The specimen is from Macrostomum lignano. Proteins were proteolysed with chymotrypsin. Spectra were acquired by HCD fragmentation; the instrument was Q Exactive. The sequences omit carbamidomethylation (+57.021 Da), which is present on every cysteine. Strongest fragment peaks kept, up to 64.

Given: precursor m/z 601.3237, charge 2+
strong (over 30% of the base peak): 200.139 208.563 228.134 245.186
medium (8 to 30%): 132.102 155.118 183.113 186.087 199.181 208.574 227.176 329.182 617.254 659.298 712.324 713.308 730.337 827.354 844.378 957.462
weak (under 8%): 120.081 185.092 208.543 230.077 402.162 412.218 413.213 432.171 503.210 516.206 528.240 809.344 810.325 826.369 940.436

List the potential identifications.
1. NLTTDNANILL (prob. 99%)

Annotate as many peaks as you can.
132.102 → y_1
186.087 → internal NA
200.139 → a_2
227.176 → y_2-H2O
228.134 → b_2
230.077 → internal DN
245.186 → y_2
329.182 → b_3
402.162 → internal TDNA
412.218 → b_4-H2O
413.213 → internal NANI
432.171 → internal TTDN
659.298 → b_6
712.324 → b_7-H2O
713.308 → b_7-NH3
730.337 → b_7
826.369 → b_8-H2O
827.354 → b_8-NH3
844.378 → b_8
940.436 → b_9-NH3
957.462 → b_9